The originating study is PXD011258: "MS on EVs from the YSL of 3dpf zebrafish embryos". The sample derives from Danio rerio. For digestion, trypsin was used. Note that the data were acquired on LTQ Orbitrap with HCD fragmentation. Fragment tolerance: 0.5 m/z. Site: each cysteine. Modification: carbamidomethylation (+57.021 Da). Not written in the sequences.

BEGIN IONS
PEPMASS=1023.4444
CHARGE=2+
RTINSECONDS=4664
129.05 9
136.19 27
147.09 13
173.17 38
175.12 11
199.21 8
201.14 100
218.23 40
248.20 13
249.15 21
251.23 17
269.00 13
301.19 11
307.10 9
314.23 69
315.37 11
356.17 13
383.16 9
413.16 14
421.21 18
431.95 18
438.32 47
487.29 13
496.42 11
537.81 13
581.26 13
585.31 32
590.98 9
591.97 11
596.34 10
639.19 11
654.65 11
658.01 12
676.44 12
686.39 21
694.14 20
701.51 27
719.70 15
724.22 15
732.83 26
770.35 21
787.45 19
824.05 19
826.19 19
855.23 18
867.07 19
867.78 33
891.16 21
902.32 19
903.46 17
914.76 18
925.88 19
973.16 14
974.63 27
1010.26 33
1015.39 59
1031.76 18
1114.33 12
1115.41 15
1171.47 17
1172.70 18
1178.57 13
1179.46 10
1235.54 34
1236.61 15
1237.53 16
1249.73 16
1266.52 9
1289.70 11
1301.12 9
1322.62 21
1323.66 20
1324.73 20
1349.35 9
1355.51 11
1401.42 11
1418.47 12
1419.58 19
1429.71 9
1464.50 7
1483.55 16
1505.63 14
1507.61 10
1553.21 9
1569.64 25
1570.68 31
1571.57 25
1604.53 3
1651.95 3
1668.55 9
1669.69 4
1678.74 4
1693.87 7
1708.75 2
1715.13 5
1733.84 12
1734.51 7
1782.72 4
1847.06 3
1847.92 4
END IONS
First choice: SLLYSCSGM[Oxidation]EDTTFGYAK
Conf.: very strong
Runners-up: none
Elemental formula: C88H132N20O32S2
Theoretical neutral mass: 2044.8758 Da
Explained intensity: 41%
Bonds covered: 14 of 17
From protein: Sodium/potassium-transporting ATPase subunit beta (atp1b3a, Q8QHI1)
Taxon: Danio rerio
Order taken from the database: S1-L2, S5-C6, G15-Y16
Annotated peaks:
y1-H2O: 129.05
imm Y: 136.19
y1: 147.09
a2: 173.17
b2: 201.14
y2: 218.23
b3: 314.23
y4-NH3: 421.21
y4: 438.32
y5: 585.31
y6: 686.39
b6: 724.22
y7-NH3: 770.35
y7: 787.45
y15++: 867.07
y8: 902.32
b9: 1015.39
y10: 1178.57
y10 isotope: 1179.46
y11: 1235.54
y11 isotope: 1236.61
y12: 1322.62
y12 isotope: 1323.66
y13-H2O: 1464.50
y14: 1569.64